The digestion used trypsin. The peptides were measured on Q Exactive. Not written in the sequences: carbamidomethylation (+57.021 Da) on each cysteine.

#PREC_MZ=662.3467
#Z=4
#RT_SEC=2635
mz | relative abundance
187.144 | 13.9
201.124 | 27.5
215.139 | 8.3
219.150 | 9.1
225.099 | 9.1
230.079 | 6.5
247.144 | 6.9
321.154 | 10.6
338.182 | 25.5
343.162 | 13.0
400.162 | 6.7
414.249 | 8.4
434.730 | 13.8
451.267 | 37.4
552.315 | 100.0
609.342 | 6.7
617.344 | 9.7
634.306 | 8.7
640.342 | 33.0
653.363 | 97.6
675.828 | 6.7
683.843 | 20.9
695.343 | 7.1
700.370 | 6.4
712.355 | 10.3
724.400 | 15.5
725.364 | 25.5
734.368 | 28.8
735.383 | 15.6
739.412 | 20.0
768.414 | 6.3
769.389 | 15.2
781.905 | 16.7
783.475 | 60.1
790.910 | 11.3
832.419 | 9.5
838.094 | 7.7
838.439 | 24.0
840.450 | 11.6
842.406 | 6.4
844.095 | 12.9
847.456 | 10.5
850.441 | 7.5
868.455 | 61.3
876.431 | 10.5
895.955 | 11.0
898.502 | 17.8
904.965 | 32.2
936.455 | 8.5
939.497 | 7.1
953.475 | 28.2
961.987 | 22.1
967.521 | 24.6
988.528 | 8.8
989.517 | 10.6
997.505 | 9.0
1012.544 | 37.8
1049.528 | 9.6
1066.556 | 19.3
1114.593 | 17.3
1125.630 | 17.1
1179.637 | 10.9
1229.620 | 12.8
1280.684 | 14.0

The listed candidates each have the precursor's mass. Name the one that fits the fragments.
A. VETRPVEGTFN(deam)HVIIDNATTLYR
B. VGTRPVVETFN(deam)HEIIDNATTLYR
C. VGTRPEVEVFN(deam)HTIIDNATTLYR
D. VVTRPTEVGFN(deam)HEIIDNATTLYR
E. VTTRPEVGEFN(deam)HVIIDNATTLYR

Which one? C, VGTRPEVEVFN(deam)HTIIDNATTLYR. Matching b and y ions: 17 for A, 16 for B, 25 for C, 15 for D and 17 for E.

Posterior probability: 98%
Ion assignments: TI-28 internal = 187.144; TI internal = 215.139; VF-28 internal = 219.150; DN internal = 230.079; VF internal = 247.144; y2-17 = 321.154; y2 = 338.182; IDN internal = 343.162; FN(deam)H internal = 400.162; b4 = 414.249; b8^2 = 434.730; y3 = 451.267; y4 = 552.315; b6 = 640.342; y5 = 653.363; b12^2 = 683.843; y12-18^2 = 700.370; y6 = 724.400; b13-18^2 = 725.364; b13^2 = 734.368; b7 = 739.412; b14-18^2 = 781.905; b14^2 = 790.910; y7 = 838.439; b15^2 = 847.456; b8-18 = 850.441; b8 = 868.455; b16-18^2 = 895.955; b16^2 = 904.965; y8 = 953.475; b17^2 = 961.987; b9 = 967.521; b18^2 = 997.505; y9-17 = 1049.528; y9 = 1066.556; b10 = 1114.593; y10 = 1179.637; b11 = 1229.620; y11 = 1280.684